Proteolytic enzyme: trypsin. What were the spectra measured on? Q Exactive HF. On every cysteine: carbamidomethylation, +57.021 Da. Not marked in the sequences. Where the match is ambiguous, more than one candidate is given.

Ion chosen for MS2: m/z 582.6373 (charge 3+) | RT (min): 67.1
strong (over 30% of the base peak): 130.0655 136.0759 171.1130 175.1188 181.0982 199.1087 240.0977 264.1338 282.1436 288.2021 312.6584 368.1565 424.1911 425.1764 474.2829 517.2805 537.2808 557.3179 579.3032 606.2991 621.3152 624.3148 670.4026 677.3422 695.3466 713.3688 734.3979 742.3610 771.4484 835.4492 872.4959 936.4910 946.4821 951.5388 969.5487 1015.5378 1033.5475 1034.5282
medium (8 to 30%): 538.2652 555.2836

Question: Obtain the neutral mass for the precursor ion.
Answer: 1744.890 Da; that is (m/z − 1.00728) times 3.

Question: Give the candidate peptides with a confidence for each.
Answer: QQQGLSAPTTLM(ox)WLR (prob. 99%)

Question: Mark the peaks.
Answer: 171.1130 int(GL), 175.1188 y(1), 181.0982 int(PT-H2O), 199.1087 int(PT), 240.0977 b(2)-NH3, 288.2021 y(2), 368.1565 b(3)-NH3, 424.1911 b(4)-H2O, 425.1764 b(4)-NH3, 474.2829 y(3), 517.2805 y(8) 2+, 537.2808 b(5)-H2O, 538.2652 b(5)-NH3, 555.2836 b(5), 557.3179 y(4)-CH4SO, 621.3152 y(4), 624.3148 b(6)-H2O, 670.4026 y(5)-CH4SO, 695.3466 b(7)-H2O, 713.3688 b(7), 734.3979 y(5), 771.4484 y(6)-CH4SO, 835.4492 y(6), 872.4959 y(7)-CH4SO, 936.4910 y(7), 969.5487 y(8)-CH4SO, 1015.5378 y(8)-H2O, 1033.5475 y(8)

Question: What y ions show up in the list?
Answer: y1, y2, y3, y4, y5, y6, y7 and y8.

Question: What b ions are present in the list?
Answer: b5 and b7.

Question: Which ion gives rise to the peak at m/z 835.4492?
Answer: The peak at m/z 835.4492 belongs to y(6), i.e. the last 6 residues (TLMWLR), charge 1+.

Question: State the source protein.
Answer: Nephrocystin 3-like N-terminal domain-containing protein (ASPBRDRAFT_162737, A0A1L9U5M6), residues 1459 to 1473.